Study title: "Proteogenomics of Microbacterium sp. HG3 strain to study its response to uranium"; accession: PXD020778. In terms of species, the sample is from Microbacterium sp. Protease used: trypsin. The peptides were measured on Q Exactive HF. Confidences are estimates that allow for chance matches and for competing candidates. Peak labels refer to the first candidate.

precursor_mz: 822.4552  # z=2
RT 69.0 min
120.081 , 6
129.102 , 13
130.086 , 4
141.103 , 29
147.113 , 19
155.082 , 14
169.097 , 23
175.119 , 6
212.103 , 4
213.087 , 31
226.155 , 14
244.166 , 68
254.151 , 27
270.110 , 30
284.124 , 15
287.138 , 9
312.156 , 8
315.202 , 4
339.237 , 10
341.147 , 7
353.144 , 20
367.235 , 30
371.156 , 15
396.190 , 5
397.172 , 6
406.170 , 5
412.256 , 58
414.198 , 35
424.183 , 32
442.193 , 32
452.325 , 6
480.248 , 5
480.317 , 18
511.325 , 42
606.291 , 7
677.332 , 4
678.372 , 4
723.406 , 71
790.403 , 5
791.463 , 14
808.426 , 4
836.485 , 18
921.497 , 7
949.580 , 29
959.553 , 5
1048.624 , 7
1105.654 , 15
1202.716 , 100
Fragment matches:
129.102  y1-H2O
130.086  y1-NH3
141.103  a2
147.113  y1
155.082  int. PG
169.097  b2
213.087  int. PD
226.155  y2-H2O
244.166  y2
254.151  int. PGV
270.110  int. PDG
284.124  b3
312.156  int. PDV
315.202  y3
341.147  b4
367.235  int. PGVI
371.156  int. PDGT
412.256  y4
414.198  a5
424.183  b5-H2O
442.193  b5
480.248  int. PDVPA
480.317  int. PGVII
511.325  y5
677.332  b8-H2O
723.406  y7
790.403  b9-H2O
808.426  b9
836.485  y8
921.497  b10
949.580  y9
1048.624  y10
1105.654  y11
1202.716  y12
Sequence: APDGTPGVIIPDVPAPK
Conf.: 99%
Modified residues: none
Elemental formula: C75H122N18O23
Theoretical neutral mass: 1642.8930 Da
Bond coverage: 14 of 16
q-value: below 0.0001
Neutral mass: 1642.896 Da